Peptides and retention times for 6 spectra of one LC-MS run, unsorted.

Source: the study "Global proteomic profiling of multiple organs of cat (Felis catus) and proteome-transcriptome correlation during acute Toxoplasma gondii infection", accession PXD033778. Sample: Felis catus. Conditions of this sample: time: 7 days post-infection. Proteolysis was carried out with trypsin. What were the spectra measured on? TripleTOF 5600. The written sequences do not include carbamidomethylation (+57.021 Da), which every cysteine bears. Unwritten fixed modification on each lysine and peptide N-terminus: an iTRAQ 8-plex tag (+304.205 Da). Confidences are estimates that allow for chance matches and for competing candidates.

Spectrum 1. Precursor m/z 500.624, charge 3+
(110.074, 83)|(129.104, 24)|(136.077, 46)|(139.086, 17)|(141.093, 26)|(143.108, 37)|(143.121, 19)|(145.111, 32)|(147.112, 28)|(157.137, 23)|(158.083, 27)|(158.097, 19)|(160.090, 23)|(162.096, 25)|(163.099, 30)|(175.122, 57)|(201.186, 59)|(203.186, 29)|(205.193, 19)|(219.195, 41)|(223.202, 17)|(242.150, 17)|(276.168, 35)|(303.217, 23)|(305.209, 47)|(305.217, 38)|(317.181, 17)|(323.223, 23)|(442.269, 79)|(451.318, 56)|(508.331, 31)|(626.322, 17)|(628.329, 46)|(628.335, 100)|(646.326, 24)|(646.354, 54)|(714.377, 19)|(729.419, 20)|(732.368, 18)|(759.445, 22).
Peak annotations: 175.122: y1 | 276.168: y2 | 646.354: y6 | 759.445: y7 | 442.269: b1 | 628.335: b3 | 242.150: internal-AAV
What it could be:
  HADILAAVETR, 0.90
RT: 25.2 min

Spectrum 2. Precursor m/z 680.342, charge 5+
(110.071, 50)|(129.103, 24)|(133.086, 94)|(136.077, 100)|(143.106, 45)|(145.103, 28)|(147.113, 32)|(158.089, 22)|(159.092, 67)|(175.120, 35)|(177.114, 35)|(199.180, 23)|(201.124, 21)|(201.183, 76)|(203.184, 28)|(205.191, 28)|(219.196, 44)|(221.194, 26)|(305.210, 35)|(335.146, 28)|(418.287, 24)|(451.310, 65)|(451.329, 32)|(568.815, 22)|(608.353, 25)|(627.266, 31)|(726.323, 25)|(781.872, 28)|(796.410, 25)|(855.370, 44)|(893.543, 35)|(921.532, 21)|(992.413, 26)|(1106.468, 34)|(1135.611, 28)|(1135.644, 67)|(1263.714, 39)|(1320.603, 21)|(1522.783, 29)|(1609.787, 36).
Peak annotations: 175.120: y1 | 335.146: y2 | 627.266: y4 | 726.323: y5 | 855.370: y6 | 992.413: y7 | 1106.468: y8 | 1320.603: y10 | 781.872: y12++ | 921.532: b5 | 1135.644: b7 | 1263.714: b8 | 1522.783: b11 | 1609.787: b12 | 158.089: y1-NH3 | 796.410: b12-H2O++ | 201.124: internal-VT | 110.071: imm H | 136.077: imm Y
What it could be:
  RPVTYVDQSGDSIIIETLNHEVYECR, 0.99
RT: 36.5 min

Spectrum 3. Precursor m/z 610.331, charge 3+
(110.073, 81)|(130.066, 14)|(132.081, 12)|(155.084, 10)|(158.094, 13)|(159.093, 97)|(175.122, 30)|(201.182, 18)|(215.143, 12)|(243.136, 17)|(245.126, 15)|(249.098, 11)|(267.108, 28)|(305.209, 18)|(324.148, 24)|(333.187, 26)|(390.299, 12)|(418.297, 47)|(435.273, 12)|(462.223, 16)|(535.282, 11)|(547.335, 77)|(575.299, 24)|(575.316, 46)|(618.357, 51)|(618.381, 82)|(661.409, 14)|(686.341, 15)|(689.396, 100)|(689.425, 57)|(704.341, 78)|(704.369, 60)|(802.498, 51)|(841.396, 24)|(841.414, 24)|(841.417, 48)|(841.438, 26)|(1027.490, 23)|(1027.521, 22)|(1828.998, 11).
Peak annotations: 175.122: y1 | 333.187: y3 | 462.223: y4 | 575.316: y5 | 704.369: y6 | 841.417: y7 | 1027.490: y8 | 418.297: b1 | 547.335: b2 | 618.381: b3 | 689.425: b4 | 802.498: b5 | 158.094: y1-NH3 | 245.126: y2-NH3 | 686.341: y6-H2O | 390.299: a1 | 1828.998: p | 243.136: internal-EI | 249.098: internal-HE-H2O | 267.108: internal-HE | 324.148: internal-WH | 110.073: imm H | 159.093: imm W
What it could be:
  IEAAIWHEIEASR, 0.99
RT: 40.0 min

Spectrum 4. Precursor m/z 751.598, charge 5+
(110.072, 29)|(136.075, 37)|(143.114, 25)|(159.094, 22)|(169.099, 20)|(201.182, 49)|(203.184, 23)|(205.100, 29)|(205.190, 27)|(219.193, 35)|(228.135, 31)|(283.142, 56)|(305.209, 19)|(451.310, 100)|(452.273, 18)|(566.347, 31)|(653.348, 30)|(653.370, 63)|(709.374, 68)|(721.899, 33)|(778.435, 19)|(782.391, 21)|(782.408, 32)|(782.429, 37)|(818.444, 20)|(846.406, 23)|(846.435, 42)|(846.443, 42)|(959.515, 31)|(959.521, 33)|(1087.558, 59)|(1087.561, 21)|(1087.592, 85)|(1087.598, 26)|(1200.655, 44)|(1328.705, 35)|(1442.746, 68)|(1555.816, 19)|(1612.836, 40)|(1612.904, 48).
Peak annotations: 451.310: y1 | 566.347: y2 | 653.370: y3 | 782.429: y4 | 452.273: b1 | 709.374: b3 | 846.443: b4 | 959.521: b5 | 1087.592: b6 | 1200.655: b7 | 1328.705: b8 | 1442.746: b9 | 721.899: b9++ | 778.435: b10++ | 1612.904: b11 | 818.444: a4 | 228.135: internal-NL | 110.072: imm H | 305.209: intact tag
What it could be:
  FQEHLQLQNLGINPANIGFSTLTMESDK, 0.99
RT: 40.6 min

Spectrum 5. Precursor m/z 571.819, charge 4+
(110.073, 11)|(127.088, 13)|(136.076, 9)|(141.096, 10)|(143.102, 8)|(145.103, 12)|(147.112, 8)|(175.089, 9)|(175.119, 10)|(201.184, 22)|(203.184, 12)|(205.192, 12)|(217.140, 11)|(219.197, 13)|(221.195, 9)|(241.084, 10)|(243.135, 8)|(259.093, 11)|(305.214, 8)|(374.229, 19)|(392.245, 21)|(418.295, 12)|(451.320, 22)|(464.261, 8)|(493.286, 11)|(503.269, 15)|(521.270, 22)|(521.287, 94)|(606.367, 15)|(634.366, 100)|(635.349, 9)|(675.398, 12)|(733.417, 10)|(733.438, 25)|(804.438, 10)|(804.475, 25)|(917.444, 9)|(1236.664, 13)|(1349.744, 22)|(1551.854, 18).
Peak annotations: 451.320: y1 | 1236.664: y7 | 1349.744: y8 | 1551.854: y10 | 392.245: b1 | 521.287: b2 | 634.366: b3 | 733.438: b4 | 804.475: b5 | 503.269: b2-H2O | 493.286: a2 | 606.367: a3 | 241.084: internal-EE-H2O | 243.135: internal-EL | 259.093: internal-EE | 305.214: intact tag
What it could be:
  SELVAMLEEEELRK, 0.99
RT: 37.3 min

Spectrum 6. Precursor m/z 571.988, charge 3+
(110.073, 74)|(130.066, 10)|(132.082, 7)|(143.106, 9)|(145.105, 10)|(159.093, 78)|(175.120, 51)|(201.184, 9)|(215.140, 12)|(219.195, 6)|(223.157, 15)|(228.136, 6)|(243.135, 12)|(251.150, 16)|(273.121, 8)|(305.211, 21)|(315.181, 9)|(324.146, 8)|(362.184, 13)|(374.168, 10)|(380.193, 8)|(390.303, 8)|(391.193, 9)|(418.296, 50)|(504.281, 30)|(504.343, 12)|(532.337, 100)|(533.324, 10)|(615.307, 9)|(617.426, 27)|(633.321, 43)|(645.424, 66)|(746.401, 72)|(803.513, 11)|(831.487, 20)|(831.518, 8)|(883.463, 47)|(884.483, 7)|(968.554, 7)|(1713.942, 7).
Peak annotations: 175.120: y1 | 391.193: y3 | 504.281: y4 | 633.321: y5 | 746.401: y6 | 883.463: y7 | 418.296: b1 | 532.337: b2 | 645.424: b3 | 831.518: b4 | 968.554: b5 | 273.121: y2-NH3 | 374.168: y3-NH3 | 615.307: y5-H2O | 390.303: a1 | 504.343: a2 | 617.426: a3 | 803.513: a4 | 215.140: internal-IT | 223.157: internal-HL-CO | 228.136: internal-NL | 243.135: internal-LE | 251.150: internal-HL | 324.146: internal-WH | 362.184: internal-HLE-H2O | 380.193: internal-HLE | 110.073: imm H | 159.093: imm W | 305.211: intact tag
What it could be:
  INLWHLEITDR, 0.99
RT: 35.1 min